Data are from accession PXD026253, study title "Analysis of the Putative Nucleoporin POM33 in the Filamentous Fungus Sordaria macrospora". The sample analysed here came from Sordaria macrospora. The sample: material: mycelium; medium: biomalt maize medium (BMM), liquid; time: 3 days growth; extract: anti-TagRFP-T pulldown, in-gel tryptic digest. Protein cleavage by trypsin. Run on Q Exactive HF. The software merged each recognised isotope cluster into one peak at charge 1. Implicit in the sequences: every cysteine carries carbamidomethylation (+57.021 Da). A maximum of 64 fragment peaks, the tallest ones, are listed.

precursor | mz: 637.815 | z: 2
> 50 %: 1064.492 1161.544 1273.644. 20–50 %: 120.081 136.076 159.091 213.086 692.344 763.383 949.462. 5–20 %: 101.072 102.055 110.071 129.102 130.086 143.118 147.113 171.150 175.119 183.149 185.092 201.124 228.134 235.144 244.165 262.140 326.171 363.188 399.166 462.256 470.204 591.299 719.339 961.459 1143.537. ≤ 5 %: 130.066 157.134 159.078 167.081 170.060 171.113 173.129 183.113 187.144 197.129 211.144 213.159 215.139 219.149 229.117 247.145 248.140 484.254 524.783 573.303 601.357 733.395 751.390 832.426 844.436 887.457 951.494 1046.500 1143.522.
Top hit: LPDWATEVTDK
ID confidence: 99%
Modified residues: none
Molecular formula: C57H87N13O20
Monoisotopic mass: 1273.6190 Da
Bond coverage: 10 of 10
Source protein: Sister chromatid separation protein (SMACR_02771, A0A8S8ZVF6)
Species: Sordaria macrospora
Neutral mass: 1273.615 Da
Residues whose order the peaks leave open: none
Labelled peaks: 102.055 [imm E], 129.102 [y1-H2O], 130.086 [y1-NH3], 147.113 [y1], 159.091 [imm W], 173.129 [internal VT-CO], 183.113 [internal VT-H2O], 183.149 [a2], 185.092 [internal PD-CO], 201.124 [internal VT], 211.144 [b2], 213.086 [internal PD], 229.117 [internal EV], 262.140 [y2], 326.171 [b3], 363.188 [y3], 399.166 [internal PDW], 462.256 [y4], 470.204 [internal PDWA], 591.299 [y5], 692.344 [y6], 763.383 [y7], 949.462 [y8], 1064.492 [y9], 1143.537 [y10-H2O], 1161.544 [y10]